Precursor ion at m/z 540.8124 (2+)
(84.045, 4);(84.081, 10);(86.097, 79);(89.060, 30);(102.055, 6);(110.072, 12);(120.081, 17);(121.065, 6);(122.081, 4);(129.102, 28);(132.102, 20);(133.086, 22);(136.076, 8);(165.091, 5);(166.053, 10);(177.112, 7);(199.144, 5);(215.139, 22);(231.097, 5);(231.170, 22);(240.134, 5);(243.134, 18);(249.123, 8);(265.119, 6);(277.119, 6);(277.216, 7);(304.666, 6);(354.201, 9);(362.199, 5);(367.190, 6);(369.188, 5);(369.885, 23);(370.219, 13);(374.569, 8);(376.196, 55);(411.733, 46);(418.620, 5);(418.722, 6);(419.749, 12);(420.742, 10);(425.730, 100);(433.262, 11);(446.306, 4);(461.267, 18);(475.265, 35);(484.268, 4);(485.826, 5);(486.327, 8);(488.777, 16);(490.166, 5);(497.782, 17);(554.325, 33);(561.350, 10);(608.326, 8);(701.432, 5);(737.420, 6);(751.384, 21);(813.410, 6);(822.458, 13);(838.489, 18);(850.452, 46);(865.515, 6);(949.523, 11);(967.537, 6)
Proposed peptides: {"IEHRSQVVL": "confident, 99%"}
Mods: none | Monoisotopic mass: 1079.6087 Da | Share of listed intensity explained: 52% | Cleavages seen: 6 of 8 | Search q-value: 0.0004 | Order not shown by the fragments: R4-Q6
Interpreted peaks: 84.045 [E-H2O immonium], 86.097 [L/I immonium], 102.055 [E immonium], 110.072 [H immonium], 132.102 [y1], 199.144 [internal VV], 215.139 [a2], 231.170 [y2], 243.134 [b2], 367.190 [b6-H2O²⁺], 376.196 [b6²⁺], 419.749 [y7²⁺], 425.730 [b7²⁺], 475.265 [b8²⁺], 484.268 [y8²⁺], 701.432 [y6], 751.384 [b6], 822.458 [a7], 838.489 [y7], 850.452 [b7], 949.523 [b8], 967.537 [y8]

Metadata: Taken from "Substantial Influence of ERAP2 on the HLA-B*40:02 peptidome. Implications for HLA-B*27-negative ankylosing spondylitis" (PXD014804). Species: Homo sapiens. Sample conditions: strain: HMy2.C1R transfected with HLA-B*40:02; material: B lymphoblastoid cells; extract: HLA class I-bound peptides (W6/32 immunoaffinity, acid elution). The workflow contained no protease digestion step. The spectra come from Q Exactive, and fragmentation was by HCD.